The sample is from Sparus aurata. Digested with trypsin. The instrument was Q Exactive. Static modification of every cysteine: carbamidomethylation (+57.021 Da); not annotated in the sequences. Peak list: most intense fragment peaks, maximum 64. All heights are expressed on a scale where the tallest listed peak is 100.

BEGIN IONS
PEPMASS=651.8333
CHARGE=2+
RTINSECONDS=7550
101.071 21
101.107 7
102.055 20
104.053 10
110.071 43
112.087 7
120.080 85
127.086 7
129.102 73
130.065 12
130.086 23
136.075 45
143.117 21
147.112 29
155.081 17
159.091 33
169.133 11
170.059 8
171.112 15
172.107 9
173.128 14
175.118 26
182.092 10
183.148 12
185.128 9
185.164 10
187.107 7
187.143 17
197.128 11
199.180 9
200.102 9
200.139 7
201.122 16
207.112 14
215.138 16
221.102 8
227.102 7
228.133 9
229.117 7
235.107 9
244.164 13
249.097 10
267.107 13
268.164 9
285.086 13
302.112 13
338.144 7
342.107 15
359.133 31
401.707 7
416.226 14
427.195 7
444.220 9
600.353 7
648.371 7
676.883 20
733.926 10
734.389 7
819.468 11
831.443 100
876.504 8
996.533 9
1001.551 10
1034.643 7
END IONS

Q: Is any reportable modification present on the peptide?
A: No modification to report.

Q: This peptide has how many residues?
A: 11 residues long.

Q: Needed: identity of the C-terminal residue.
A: That is arginine (R).

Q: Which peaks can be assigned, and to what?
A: [(831.443, "y7"), (120.080, "immonium F"), (159.091, "immonium W"), (359.133, "b3"), (175.118, "y1"), (101.071, "immonium Q"), (416.226, "y7²⁺"), (302.112, "b2"), (1001.551, "y9"), (268.164, "int. GLP"), (734.389, "y6"), (112.087, "immonium R-NH3")]

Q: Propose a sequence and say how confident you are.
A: WDGLPGFQNLR
Confidence: near certain, 99%

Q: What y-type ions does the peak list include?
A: y1, y6, y7 and y9.